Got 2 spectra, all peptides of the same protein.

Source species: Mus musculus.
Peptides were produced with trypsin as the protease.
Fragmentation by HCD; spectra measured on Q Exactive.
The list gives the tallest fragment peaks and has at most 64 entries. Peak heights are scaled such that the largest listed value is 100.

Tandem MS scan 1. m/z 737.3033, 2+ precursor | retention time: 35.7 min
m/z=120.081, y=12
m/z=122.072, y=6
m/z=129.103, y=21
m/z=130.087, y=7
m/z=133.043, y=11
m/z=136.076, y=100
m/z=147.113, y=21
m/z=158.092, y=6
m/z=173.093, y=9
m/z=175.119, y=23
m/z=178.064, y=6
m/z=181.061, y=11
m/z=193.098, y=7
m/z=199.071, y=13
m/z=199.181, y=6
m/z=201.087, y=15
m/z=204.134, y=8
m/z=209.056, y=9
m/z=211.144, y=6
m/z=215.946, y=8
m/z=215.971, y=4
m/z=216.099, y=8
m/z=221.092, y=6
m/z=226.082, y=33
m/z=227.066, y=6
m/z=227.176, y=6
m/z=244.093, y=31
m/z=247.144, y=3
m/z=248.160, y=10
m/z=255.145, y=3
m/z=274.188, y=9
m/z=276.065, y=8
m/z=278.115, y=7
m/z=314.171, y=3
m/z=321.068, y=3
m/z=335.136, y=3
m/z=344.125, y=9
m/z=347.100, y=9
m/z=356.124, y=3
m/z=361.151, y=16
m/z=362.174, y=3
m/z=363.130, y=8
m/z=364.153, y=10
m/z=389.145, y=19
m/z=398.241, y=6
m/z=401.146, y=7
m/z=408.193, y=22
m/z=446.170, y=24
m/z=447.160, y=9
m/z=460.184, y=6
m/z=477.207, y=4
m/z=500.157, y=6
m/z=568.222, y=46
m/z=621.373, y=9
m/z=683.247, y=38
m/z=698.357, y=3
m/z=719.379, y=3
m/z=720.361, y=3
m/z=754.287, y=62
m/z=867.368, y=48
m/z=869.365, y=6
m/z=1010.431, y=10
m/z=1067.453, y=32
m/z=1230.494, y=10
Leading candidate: ENYGE(+14.02)LADC(+57.02)C(+57.02)TK, probability 0.90
Matched peaks:
129.103 → y1-H2O
130.087 → y1-NH3
133.043 → imm. C(cam)
136.076 → imm. Y
147.113 → y1
173.093 → int. GE(+14.02)-CO
193.098 → int. YG-CO
201.087 → int. GE(+14.02)
216.099 → a2
221.092 → int. YG
226.082 → b2-H2O
227.066 → b2-NH3
244.093 → b2
248.160 → y2
276.065 → int. DC(+57.02)
278.115 → int. NY
314.171 → int. GE(+14.02)L
321.068 → int. C(+57.02)C(+57.02)
335.136 → int. NYG
347.100 → int. ADC(+57.02)
364.153 → int. YGE(+14.02)
389.145 → b3-H2O
408.193 → y3
446.170 → b4-H2O
460.184 → int. LADC(+57.02)
568.222 → y4
683.247 → y5
754.287 → y6
867.368 → y7
1010.431 → y8
1067.453 → y9

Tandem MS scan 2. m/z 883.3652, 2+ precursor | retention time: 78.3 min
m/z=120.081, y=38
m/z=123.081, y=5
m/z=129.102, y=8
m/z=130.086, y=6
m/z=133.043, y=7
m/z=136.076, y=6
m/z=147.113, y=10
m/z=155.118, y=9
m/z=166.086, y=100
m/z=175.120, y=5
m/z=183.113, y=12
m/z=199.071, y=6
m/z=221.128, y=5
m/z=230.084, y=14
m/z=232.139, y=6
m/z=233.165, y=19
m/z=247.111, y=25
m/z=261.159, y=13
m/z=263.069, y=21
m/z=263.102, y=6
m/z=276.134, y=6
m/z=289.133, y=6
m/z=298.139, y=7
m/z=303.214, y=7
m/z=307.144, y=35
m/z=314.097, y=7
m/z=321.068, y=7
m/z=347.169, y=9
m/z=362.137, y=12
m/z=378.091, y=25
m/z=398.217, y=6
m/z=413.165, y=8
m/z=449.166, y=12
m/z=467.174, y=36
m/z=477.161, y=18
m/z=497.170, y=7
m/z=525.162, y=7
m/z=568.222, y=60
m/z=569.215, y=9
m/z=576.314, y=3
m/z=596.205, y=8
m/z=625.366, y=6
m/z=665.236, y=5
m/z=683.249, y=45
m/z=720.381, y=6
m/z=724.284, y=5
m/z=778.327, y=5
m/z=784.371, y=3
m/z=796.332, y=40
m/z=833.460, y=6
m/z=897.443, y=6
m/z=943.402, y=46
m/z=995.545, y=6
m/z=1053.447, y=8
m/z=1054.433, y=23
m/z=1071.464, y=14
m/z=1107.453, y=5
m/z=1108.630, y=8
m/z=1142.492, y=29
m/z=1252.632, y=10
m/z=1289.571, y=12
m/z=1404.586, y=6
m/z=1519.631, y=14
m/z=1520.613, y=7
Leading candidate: VM(+15.99)DDFAQFLDTC(+57.02)C(+57.02)K, probability 0.99
Matched peaks:
120.081 → imm. F
129.102 → y1-H2O
130.086 → y1-NH3
133.043 → imm. C(cam)
147.113 → y1
183.113 → b2-CH4SO
233.165 → int. FL-CO
247.111 → b2
261.159 → int. FL
263.069 → int. M(+15.99)D
263.102 → int. DF
276.134 → int. QF
289.133 → y2-H2O
298.139 → b3-CH4SO
307.144 → y2
321.068 → int. C(+57.02)C(+57.02)
347.169 → int. FAQ
362.137 → b3
413.165 → b4-CH4SO
449.166 → y3-H2O
467.174 → y3
477.161 → b4
525.162 → int. M(+15.99)DDF
568.222 → y4
665.236 → y5-H2O
683.249 → y5
778.327 → y6-H2O
796.332 → y6
943.402 → y7
1053.447 → y8-H2O
1054.433 → y8-NH3
1071.464 → y8
1142.492 → y9
1289.571 → y10
1404.586 → y11
1519.631 → y12

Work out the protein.
Albumin (Alb, P07724).

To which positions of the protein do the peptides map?
ENYGELADCCTK (106-117), VMDDFAQFLDTCCK (571-584).

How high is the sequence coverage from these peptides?
A total of 26 of 608 residues (4%).